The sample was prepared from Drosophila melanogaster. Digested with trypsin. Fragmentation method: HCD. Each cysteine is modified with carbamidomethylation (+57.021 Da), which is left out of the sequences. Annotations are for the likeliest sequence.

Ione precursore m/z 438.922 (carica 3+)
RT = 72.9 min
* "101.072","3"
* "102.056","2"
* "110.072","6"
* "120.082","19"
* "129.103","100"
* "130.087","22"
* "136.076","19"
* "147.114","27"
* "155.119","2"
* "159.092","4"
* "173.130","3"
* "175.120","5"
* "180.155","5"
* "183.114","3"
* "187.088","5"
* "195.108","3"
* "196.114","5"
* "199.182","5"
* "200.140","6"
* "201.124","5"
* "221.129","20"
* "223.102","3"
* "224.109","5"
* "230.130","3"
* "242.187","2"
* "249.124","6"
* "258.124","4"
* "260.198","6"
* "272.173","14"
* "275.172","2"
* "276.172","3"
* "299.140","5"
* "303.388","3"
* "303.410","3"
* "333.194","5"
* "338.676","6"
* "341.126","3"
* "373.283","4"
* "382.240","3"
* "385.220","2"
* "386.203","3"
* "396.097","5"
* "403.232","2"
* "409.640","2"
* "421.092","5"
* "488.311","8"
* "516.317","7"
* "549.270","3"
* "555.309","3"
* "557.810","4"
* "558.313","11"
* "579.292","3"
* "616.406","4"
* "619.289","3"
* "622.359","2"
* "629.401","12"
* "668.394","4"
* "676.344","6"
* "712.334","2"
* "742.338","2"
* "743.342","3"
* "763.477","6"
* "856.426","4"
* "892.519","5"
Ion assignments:
147.114,y1
260.198,y2
373.283,y3
201.124,b2
129.103,y1-H2O
130.087,y1-NH3
242.187,y2-H2O
183.114,b2-H2O
676.344,b6-H2O
338.676,b6-H2O²⁺
173.130,a2
101.072,Q immonium
110.072,H immonium
120.082,F immonium
Best hit: ISLDHQTFLIK, 0.70
Precursor neutral mass: 1313.744 Da